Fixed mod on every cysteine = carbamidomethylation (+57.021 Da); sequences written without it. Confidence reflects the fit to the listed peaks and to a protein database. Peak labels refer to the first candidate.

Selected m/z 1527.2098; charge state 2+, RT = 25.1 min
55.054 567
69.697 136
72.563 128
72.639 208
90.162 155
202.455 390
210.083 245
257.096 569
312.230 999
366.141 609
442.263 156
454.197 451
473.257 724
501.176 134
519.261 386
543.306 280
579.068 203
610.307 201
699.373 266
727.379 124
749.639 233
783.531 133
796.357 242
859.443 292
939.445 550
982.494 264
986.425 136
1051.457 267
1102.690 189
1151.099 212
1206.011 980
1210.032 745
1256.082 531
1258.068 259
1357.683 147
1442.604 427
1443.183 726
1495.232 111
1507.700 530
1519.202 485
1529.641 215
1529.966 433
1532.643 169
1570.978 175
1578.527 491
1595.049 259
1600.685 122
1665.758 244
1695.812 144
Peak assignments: 312.230 (b3), 519.261 (y5), 543.306 (b5), 727.379 (b7), 796.357 (y7), 939.445 (b9), 1256.082 (y23(2+))
Candidate: VVICAPSPDAPMFVMGVNEKDYNPGSMK (toss-up, 60%)

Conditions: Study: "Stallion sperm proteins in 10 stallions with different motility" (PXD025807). The biological source of the sample is Equus caballus. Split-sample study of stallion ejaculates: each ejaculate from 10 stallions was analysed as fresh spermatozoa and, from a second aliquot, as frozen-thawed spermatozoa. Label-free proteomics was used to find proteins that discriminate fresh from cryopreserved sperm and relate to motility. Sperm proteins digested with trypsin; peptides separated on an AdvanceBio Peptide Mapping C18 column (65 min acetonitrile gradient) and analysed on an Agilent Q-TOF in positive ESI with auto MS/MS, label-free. Conditions of this sample: material: spermatozoa; method: reversed-phase UHPLC, positive ESI, Q-TOF, auto MS/MS, label-free. Digest: trypsin. The fragments were produced by CID.